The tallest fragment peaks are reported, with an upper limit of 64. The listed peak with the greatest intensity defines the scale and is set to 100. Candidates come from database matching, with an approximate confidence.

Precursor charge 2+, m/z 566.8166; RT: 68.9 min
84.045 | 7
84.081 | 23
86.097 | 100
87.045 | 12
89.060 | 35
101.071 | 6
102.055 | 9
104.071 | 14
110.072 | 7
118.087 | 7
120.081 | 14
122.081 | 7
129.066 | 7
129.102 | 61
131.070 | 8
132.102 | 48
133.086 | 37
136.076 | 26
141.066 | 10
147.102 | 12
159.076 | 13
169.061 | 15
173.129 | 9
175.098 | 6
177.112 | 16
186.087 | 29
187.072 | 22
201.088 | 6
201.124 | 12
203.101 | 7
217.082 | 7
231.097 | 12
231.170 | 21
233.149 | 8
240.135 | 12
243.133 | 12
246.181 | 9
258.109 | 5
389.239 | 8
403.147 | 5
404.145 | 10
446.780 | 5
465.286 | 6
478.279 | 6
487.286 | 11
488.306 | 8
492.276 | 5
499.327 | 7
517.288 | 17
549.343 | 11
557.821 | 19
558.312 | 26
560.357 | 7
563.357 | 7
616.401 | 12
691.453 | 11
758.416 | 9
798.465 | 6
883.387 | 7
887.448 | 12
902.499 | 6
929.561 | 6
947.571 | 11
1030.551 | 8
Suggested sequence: (-17.03)-QEYLKIEKV
Reliability: 0.99
Runners-up: none in contention
Modified residues: cyclisation to pyroglutamate on the N-terminus
Precursor error: +0.9 ppm
Matched intensity: 32%
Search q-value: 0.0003
Source protein: Protein SAAL1 (SAAL1, Q96ER3)
Position in protein: 340-348
Neutral mass: 1131.619 Da
Labelled peaks:
* 118.087 = y1
* 246.181 = y2
* 488.306 = y4
* 616.401 = y5
* 446.780 = y7++
* 404.145 = b3
* 758.416 = b6
* 887.448 = b7
* 84.045 = a1
* 557.821 = precursor-H2O++
* 558.312 = precursor-NH3++
* 499.327 = KIEK internal
* 84.081 = immonium K-NH3
* 86.097 = immonium L/I
* 101.071 = immonium Q
* 102.055 = immonium E
* 136.076 = immonium Y

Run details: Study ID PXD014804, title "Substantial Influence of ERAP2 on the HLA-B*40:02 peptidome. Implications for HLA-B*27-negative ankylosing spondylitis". Species: Homo sapiens. Sample conditions: strain: HMy2.C1R transfected with HLA-B*40:02; material: B lymphoblastoid cells; extract: HLA class I-bound peptides (W6/32 immunoaffinity, acid elution). These peptides were analyzed without prior protease digestion. The fragmentation method was HCD, and the measurements were made on Q Exactive.